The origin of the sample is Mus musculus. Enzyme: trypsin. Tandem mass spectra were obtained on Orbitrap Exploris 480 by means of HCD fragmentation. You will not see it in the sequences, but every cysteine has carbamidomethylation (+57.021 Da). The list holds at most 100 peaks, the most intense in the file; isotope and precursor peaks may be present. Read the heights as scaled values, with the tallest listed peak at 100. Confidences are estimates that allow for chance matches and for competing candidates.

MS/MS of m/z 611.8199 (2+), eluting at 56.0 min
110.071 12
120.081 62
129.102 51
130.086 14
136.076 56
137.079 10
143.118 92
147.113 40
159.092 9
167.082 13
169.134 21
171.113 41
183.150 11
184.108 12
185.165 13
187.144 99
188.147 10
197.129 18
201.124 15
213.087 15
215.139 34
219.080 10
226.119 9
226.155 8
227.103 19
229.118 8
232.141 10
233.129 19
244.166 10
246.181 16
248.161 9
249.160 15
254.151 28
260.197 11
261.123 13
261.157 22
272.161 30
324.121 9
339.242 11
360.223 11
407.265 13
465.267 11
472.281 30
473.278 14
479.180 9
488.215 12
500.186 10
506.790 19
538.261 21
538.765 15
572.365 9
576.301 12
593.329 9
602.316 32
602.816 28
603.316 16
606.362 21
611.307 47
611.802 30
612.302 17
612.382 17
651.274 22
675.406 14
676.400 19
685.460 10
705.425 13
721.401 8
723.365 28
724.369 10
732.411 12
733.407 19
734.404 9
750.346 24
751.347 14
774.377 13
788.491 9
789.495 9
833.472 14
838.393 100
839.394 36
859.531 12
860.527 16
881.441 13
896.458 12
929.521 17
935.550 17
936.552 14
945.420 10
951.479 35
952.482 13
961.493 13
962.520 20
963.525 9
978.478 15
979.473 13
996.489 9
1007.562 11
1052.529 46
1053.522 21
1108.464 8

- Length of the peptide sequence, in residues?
  11 residues.

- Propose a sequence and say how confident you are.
  GITIDFDTVNK
Match probability: 0.99
Lower-ranked matches: none

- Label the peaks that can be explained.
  [(120.081, "immonium F"), (129.102, "y1-H2O"), (130.086, "y1-NH3"), (143.118, "a2"), (147.113, "y1"), (171.113, "b2"), (244.166, "a3"), (254.151, "b3-H2O"), (261.157, "y2"), (272.161, "b3"), (360.223, "y3"), (479.180, "DFDT internal"), (576.301, "y5"), (723.365, "y6"), (724.369, "y6 13C"), (838.393, "y7"), (839.394, "y7 13C"), (951.479, "y8"), (952.482, "y8 13C"), (1052.529, "y9")]

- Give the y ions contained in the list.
  y1, y2, y3, y5, y6, y7, y8 and y9.

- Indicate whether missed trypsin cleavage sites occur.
  There are none.

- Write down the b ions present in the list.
  b2 and b3.

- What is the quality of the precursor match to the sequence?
  Compared with the calculated m/z (611.8193), the error amounts to +0.9 ppm.